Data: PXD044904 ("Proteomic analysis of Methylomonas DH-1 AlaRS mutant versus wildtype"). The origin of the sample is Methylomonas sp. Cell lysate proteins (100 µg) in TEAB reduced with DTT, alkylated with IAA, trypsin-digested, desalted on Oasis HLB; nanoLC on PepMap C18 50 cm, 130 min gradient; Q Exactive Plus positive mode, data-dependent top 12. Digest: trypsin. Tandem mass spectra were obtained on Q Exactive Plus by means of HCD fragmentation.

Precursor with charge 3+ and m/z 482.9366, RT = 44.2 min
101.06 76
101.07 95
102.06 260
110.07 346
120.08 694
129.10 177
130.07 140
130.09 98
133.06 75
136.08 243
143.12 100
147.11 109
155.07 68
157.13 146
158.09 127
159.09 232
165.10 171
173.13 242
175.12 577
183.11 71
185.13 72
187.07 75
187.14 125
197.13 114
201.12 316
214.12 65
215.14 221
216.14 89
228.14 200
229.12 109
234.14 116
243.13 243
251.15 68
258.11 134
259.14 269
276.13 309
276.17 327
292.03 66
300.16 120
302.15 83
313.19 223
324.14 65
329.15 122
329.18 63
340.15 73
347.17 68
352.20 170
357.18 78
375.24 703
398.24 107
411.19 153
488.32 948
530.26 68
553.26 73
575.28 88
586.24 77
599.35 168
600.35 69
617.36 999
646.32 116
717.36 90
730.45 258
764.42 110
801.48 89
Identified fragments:
- imm. Q, 101.07
- imm. E, 102.06
- imm. F, 120.08
- int. AL-CO, 157.13
- y1-NH3, 158.09
- int. VT-CO, 173.13
- y1, 175.12
- int. VT-H2O, 183.11
- int. AL, 185.13
- int. DA, 187.07
- int. VT, 201.12
- int. AAA, 214.12
- int. LE-CO, 215.14
- int. LD, 229.12
- int. LE, 243.13
- int. DAA, 258.11
- y2-NH3, 259.14
- b2, 276.13
- y2, 276.17
- int. LDA, 300.16
- int. DAAA, 329.15
- int. QLD, 357.18
- y3, 375.24
- y4, 488.32
- b5, 575.28
- y5-H2O, 599.35
- y5, 617.36
- b6, 646.32
- b7, 717.36
- y6, 730.45
- y7, 801.48
Leading candidate: FQLDAAALELVTR (secure, 99%)
Mods: none | Precursor mass error: +0.1 ppm | Matched intensity: 67% | Bond coverage: 9 of 12 | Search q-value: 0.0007 | Observed mass: 1445.788 Da | Residues the ladder does not order: F1-Q2, L3-A5